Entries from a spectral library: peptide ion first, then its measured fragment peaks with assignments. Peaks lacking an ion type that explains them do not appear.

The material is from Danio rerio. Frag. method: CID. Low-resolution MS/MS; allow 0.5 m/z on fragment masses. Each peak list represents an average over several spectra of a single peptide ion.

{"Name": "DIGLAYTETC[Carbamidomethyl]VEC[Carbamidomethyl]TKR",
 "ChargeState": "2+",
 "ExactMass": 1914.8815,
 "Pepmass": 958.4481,
 "x": [564.40, 642.40, 693.40, 723.80, 750.40, 759.40, 792.40, 844.40, 892.00, 901.00, 952.40, 1053.60, 1182.60, 1283.40, 1446.60, 1517.80],
 "RelativeIntensity": [51, 25, 48, 42, 16, 38, 32, 54, 29, 100, 36, 79, 54, 83, 57, 40],
 "annotation": ["y4", "y10^2+", "y5", "y11^2+", "y12-H2O^2+", "y12^2+", "y6", "y14^2+", "y15-H2O^2+", "y15^2+", "y7", "y8", "y9", "y10", "y11", "y12"]}
Conf.: 0.99

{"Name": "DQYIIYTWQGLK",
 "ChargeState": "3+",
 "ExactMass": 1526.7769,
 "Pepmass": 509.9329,
 "x": [317.20, 366.80, 398.80, 445.40, 448.40, 504.20, 520.20, 631.40, 632.40, 633.40, 691.40, 732.60, 796.40, 797.40, 895.40, 896.60],
 "RelativeIntensity": [3, 4, 3, 3, 8, 100, 3, 6, 2, 9, 3, 5, 2, 1, 3, 2],
 "annotation": ["y3", "y6^2+", "b6^2+", "y4", "y7^2+", "p-H2O^3+", "b4", "y5", "y5 iso1", "b5", "b11^2+", "y6", "b6", "b6 iso1", "y7", "y7 iso1"]}
Conf.: 0.99

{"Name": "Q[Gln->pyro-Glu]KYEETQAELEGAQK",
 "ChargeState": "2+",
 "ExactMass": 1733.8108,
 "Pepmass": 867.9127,
 "x": [385.40, 403.20, 514.20, 532.40, 645.40, 745.20, 756.40, 762.40, 774.40, 775.40, 845.40, 846.60, 859.00, 890.60, 955.60, 973.60, 1072.40, 1073.60, 1074.60, 1185.60, 1203.80, 1204.80, 1332.80, 1460.80, 1495.60],
 "RelativeIntensity": [25, 57, 16, 37, 49, 17, 27, 14, 47, 27, 86, 27, 89, 17, 17, 25, 18, 15, 100, 17, 37, 30, 23, 22, 13],
 "annotation": ["y4-H2O or b3-H2O", "y4 or b3", "b4-H2O", "y5 or b4", "y6", "b6-NH3", "y7-H2O", "b6", "y7", "y7 iso1", "y8", "y8 iso1", "p-H2O^2+", "b7", "y9-H2O", "y9", "b9-H2O", "b9-H2O iso1", "y10", "b10-H2O or y11-H2O", "y11", "y11 iso1", "y12 or b11", "b13", "y13"]}
Conf.: 0.99

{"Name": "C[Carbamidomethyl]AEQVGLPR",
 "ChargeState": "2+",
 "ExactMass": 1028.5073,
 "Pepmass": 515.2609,
 "x": [232.00, 254.20, 272.20, 361.20, 362.20, 385.40, 442.40, 443.40, 472.20, 489.40, 490.20, 506.40, 541.40, 542.40, 571.20, 572.20, 588.20, 589.20, 628.40, 645.40, 669.60, 670.40, 740.40, 741.40, 758.40, 759.40, 798.60, 799.60],
 "RelativeIntensity": [14, 14, 70, 24, 7, 20, 100, 23, 9, 21, 9, 52, 30, 9, 20, 7, 19, 7, 9, 9, 17, 8, 7, 9, 33, 12, 22, 13],
 "annotation": ["b2", "y2-H2O", "y2", "b3", "b3 iso1", "y3", "y4", "y4 iso1", "b4-NH3", "b4", "b4 iso1", "p-H2O^2+", "y5", "y5 iso1", "b5-NH3", "b5-NH3 iso1", "b5", "b5 iso1", "b6-NH3", "b6", "y6", "y6 iso1", "b7-H2O", "b7-NH3", "b7", "b7 iso1", "y7", "y7 iso1"]}
Conf.: 0.99

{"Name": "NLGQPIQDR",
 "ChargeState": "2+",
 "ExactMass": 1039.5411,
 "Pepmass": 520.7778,
 "x": [200.00, 228.00, 285.20, 395.20, 396.20, 397.20, 407.20, 413.20, 414.20, 418.20, 463.80, 511.80, 623.40, 628.40, 629.40, 734.40, 756.40, 757.60, 796.40, 813.40, 814.40],
 "RelativeIntensity": [24, 19, 8, 2, 6, 2, 2, 19, 4, 5, 6, 4, 2, 100, 33, 2, 6, 2, 3, 44, 20],
 "annotation": ["a2", "b2", "b3", "b4-H2O", "b4-NH3", "b4-NH3 iso1", "y7^2+", "b4", "b4 iso1", "y3", "y8^2+", "p-H2O^2+", "b6", "y5", "y5 iso1", "b7-NH3", "y6", "y6 iso1", "y7-NH3", "y7", "y7 iso1"]}
Conf.: 0.99